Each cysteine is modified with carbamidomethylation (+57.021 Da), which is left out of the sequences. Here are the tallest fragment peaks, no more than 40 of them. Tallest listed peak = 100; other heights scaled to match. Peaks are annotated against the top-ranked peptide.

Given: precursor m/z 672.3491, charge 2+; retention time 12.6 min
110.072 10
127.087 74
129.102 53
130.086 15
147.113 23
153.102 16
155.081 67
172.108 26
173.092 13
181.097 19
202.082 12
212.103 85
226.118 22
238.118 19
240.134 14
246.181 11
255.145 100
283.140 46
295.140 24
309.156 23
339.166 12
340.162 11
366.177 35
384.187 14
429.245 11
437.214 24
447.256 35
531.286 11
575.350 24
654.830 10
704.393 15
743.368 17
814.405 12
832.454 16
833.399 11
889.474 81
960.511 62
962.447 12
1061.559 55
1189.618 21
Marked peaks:
ion	m/z
y1 +K	147.113
y2 +V	246.181
y4 +SN	447.256
y5 +K	575.350
y6 +E	704.393
y8 +GA	832.454
y9 +G	889.474
y10 +A	960.511
y11 +T	1061.559
y11++	531.286
y13 +GA	1189.618
b2 +GP	155.081
b3 +G	212.103
b4 +A	283.140
b5 +T	384.187
y1-H2O	129.102
y1-NH3	130.086
y4-H2O	429.245
b5-H2O	366.177
b6-H2O	437.214
a2	127.087
a4	255.145
internal-AT	173.092
internal-SN	202.082
internal-PGA	226.118
Ranked matches:
- GPGATAGGAEKSNVK, confident, 99%
Monoisotopic mass: 1342.6841 Da
Precursor error: -0.3 ppm
Explained intensity: 80%
Cleavages seen: 11 of 14
Protein match: Ras-related protein Rab-1A (RAB1A, P62820)
Position in protein: 177-191
Species: Homo sapiens

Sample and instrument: Source species: Homo sapiens. Recorded for this sample: strain: EBV-transformed B-lymphoblastoid cell line; material: cells; medium: RPMI with 10% fetal calf serum; extract: HLA-DQ bound peptides, anti-DQ affinity purification and acid elution; method: nano-LC C18, Q Exactive data-dependent acquisition, positive mode. The fragmentation method was HCD.